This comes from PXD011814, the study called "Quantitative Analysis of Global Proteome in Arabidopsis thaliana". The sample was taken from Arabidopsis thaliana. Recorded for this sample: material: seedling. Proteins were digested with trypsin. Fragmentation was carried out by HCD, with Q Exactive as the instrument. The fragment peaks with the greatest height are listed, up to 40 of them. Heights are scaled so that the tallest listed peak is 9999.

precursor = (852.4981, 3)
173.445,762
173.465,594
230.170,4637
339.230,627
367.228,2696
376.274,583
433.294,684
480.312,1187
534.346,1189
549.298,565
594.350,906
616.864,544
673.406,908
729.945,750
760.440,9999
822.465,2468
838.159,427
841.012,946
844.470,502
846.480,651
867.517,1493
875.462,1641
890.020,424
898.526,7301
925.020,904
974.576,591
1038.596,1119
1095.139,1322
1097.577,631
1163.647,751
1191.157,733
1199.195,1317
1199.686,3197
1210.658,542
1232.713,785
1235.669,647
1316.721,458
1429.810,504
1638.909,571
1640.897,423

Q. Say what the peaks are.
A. 376.274 (y1 +K[TMT6plex]) | 433.294 (y2 +G) | 534.346 (y3 +T) | 760.440 (y5 +PE) | 875.462 (y6 +D) | 1232.713 (y7 +K[TMT6plex]) | 616.864 (y7²⁺) | 673.406 (y8²⁺ +I) | 729.945 (y9²⁺ +L) | 867.517 (y11²⁺ +FQ) | 925.020 (y12²⁺ +D) | 1038.596 (y14²⁺ +NL) | 1095.139 (y15²⁺ +L) | 367.228 (b1 +[TMT6plex]-H) | 480.312 (b2 +L) | 594.350 (b3 +N) | 822.465 (b5 +LD) | 1097.577 (b7 +FQ) | 549.298 (b7²⁺) | 1210.658 (b8 +L) | 841.012 (b10²⁺ +IK[TMT6plex]) | 898.526 (b11²⁺ +D) | 890.020 (b11-NH3²⁺) | 339.230 (a1) | 846.480 (parent-H2O³⁺) | 230.170 (tag ion)

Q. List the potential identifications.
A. [TMT6plex]-HLNLDFQLIK[TMT6plex]DPETGK[TMT6plex]
Posterior probability: 99%

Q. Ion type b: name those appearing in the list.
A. b1, b2, b3, b5, b7, b8, b10 and b11.

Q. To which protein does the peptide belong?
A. Large ribosomal subunit protein uL6z/uL6y (RPL9B, P49209), residues 40 to 55; number of other genes with the same peptide: 4.

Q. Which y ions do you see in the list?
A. y1, y2, y3, y5, y6, y7, y8, y9, y11, y12, y14 and y15.

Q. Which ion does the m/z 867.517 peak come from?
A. m/z 867.517 is y11²⁺: the last 11 residues (FQLIKDPETGK), charge 2+.